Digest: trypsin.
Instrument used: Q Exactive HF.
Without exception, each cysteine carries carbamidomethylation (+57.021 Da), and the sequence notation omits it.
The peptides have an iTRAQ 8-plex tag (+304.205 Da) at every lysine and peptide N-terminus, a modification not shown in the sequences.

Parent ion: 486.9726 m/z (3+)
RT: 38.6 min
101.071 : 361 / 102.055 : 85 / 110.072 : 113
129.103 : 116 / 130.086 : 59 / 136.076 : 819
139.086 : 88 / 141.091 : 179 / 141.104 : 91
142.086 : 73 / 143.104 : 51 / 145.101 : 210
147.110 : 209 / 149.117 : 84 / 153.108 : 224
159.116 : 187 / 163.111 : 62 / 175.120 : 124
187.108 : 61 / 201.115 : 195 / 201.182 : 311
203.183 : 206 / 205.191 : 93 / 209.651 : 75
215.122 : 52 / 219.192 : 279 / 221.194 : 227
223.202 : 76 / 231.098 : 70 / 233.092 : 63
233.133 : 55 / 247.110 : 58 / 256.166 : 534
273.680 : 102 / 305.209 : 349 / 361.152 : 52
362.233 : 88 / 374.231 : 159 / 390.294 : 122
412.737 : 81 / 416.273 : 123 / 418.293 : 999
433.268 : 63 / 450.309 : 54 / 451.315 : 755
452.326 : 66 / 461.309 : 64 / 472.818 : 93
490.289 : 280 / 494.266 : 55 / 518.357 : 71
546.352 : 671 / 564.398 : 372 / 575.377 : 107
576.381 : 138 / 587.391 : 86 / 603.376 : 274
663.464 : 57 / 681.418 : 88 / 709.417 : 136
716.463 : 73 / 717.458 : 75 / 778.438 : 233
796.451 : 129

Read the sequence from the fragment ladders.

The neutral mass of the precursor (m/z 486.9726, 3+) is 1457.896 Da.

Reading the y ions from the C-terminus, with water plus a proton (19.018) as the start:
y1 451.315: +432.297 = K(+304.21)
y2 564.398: +113.083 = L/I
y3 663.464: +99.066 = V
From the end of the y ladder to the whole peptide (MH+): 795.44 = a gap, left open

b-ion series, N-terminus onward, starting at 1.007 (a proton):
b1 418.293: +417.286 = L/I with the terminal +304.21
b2 546.352: +128.059 = Q
b3 709.417: +163.065 = Y
b4 796.451: +87.034 = S
MH+ - H2O - last b ion: 644.44 = a gap, left open

Answer: the peptide is IQYSVIK, with calculated mass 1457.907 Da. The steps do not tell L from I, so the letters chosen there are not shown by the ladders.

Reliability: 0.99
Fragment ions:
451.315: y1+ +K
564.398: y2+ +I
663.464: y3+ +V
418.293: b1+ +I
546.352: b2+ +Q
709.417: b3+ +Y
796.451: b4+ +S
778.438: b4-H2O+
390.294: a1+
518.357: a2+
681.418: a3+
101.071: immonium Q
136.076: immonium Y
305.209: tag ion